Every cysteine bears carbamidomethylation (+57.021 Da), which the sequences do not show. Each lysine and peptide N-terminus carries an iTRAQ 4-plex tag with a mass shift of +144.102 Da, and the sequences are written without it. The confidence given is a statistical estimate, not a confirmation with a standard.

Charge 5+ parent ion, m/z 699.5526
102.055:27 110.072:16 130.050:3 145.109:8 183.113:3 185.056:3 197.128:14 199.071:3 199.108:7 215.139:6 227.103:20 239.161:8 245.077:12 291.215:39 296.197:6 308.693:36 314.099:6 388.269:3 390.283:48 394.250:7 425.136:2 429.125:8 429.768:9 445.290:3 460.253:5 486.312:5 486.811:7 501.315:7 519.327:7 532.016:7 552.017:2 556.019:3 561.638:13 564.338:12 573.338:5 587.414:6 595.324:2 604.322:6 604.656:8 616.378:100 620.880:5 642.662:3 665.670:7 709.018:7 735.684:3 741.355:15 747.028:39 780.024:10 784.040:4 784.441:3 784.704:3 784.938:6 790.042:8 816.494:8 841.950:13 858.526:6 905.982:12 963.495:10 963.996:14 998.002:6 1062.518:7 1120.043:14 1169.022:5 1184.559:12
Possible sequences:
1) AVKAEALSSLHGDDQDS(+79.97)EDEVLTVPEVK: confident, 98%
Mods: phosphorylation on S17; Mass error: +0.8 ppm; Bond coverage: 15 of 27; Organism: Mus musculus; Order taken from the database: A1-K3, A4-E5, L10-D13, S17-D19, E20-L22, T23-V24
Fragment ions: 102.055: E immonium | 110.072: H immonium | 145.109: cleaved tag | 197.128: int. VP | 199.108: int. PE-CO | 215.139: int. LT | 227.103: int. PE | 245.077: int. ED | 291.215: y_1 | 308.693: y_4++ | 390.283: y_2 | 394.250: b_5++ | 429.768: b_6++ | 486.312: b_7++ | 501.315: y_3-H2O | 519.327: y_3 | 561.638: b_14+++ | 564.338: b_9-H2O++ | 573.338: b_9++ | 587.414: b_3 | 604.322: b_15+++ | 604.656: b_15+++ 13C | 616.378: y_4 | 620.880: b_10-H2O++ | 642.662: b_16+++ | 784.441: b_13++ | 816.494: y_6 | 841.950: b_14++ | 858.526: b_6 | 905.982: b_15++ | 963.495: b_16++ | 963.996: b_16++ 13C | 998.002: b_17-H3PO4++ | 1062.518: b_18-H3PO4++ | 1120.043: b_19-H3PO4++ | 1169.022: b_19++ | 1184.559: b_20-H3PO4++

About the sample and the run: The biological material was derived from Mus musculus. Sample conditions: material: primary astrocytes; extract: singly phosphorylated peptides; fraction: 2. The proteins were cleaved with trypsin. Mass spectrometer: Q Exactive.